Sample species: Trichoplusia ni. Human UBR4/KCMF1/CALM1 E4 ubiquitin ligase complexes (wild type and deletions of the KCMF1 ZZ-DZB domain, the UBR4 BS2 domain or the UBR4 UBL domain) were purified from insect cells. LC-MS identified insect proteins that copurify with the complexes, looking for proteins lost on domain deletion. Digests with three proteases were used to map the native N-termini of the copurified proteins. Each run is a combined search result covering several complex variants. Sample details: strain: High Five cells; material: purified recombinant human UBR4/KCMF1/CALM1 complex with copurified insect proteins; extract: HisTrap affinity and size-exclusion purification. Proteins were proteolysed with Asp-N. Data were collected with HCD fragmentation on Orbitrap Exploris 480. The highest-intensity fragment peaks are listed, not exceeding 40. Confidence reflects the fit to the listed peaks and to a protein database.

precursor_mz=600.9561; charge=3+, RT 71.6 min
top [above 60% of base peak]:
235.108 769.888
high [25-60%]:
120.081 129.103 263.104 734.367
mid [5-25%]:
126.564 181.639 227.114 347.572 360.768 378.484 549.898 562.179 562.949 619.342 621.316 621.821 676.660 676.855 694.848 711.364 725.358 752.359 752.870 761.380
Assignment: DFADDVTGARRAIDAHA (90%)
Mods: none
Molecular formula: C75H117N25O27
Error: -4.8 ppm
Bonds covered: 7 of 16
Species: Trichoplusia ni
Precursor neutral mass: 1799.846 Da
Annotated peaks:
235.108,a2
769.888,y15 2+
120.081,immonium F
734.367,y14 2+
263.104,b2
619.342,y12 2+
725.358,y14-H2O 2+
752.359,b14 2+
694.848,b13 2+
761.380,y15-NH3 2+
227.114,y2
676.855,y13 2+